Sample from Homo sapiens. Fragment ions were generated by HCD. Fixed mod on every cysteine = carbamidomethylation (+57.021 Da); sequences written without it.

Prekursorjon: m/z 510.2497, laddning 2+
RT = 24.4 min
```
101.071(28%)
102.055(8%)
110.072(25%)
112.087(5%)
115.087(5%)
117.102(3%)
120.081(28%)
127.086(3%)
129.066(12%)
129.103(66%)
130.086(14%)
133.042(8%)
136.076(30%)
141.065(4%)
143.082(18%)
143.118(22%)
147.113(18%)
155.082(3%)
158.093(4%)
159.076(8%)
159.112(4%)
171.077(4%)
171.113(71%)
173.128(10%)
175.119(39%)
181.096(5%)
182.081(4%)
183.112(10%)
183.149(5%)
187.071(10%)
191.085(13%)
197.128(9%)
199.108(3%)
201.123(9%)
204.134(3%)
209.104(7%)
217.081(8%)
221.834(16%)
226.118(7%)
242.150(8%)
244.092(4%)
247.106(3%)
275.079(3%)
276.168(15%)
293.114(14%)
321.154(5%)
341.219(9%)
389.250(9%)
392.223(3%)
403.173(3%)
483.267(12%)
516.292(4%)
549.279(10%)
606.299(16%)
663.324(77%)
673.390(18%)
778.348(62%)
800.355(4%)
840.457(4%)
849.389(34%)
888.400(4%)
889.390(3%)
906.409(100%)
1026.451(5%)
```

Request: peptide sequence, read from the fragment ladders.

With a charge of 2+, the precursor at m/z 510.2497 amounts to 1018.485 Da as a neutral molecule.

y ladder from the C-terminus, baseline water + proton = 19.018:
y1 175.119: +156.101 = R
y2 276.168: +101.049 = T
y3 389.250: +113.082 = L/I
y4 549.279: +160.029 = C(+57.02)
y5 606.299: +57.020 = G
y6 663.324: +57.025 = G
y7 778.348: +115.024 = D
y8 849.389: +71.041 = A
y9 906.409: +57.020 = G
From the end of the y ladder to the whole peptide (MH+): 113.08 = L/I

From a start of one proton (1.007), the b ions read from the N-terminal end:
b2 171.113: +170.106 = a mass that would fit A + V, or G + L/I
b3 242.150: +71.037 = A

The spectrum is assigned to LGADGGCITR, calculated mass 1018.487 Da. Note that the steps do not separate L from I.

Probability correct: 99%
Matched peaks:
  101.07 int GA-CO
  112.09 Imm-R-NH3
  129.07 int GA
  133.04 Imm-C(cam)
  143.12 a(2)
  158.09 y(1)-NH3
  159.08 int AD-CO
  171.11 b(2)
  175.12 y(1)
  187.07 int AD
  242.15 b(3)
  244.09 int GAD
  275.08 int GGC
  276.17 y(2)
  389.25 y(3)
  549.28 y(4)
  606.30 y(5)
  663.32 y(6)
  778.35 y(7)
  849.39 y(8)
  888.40 y(9)-H2O
  889.39 y(9)-NH3
  906.41 y(9)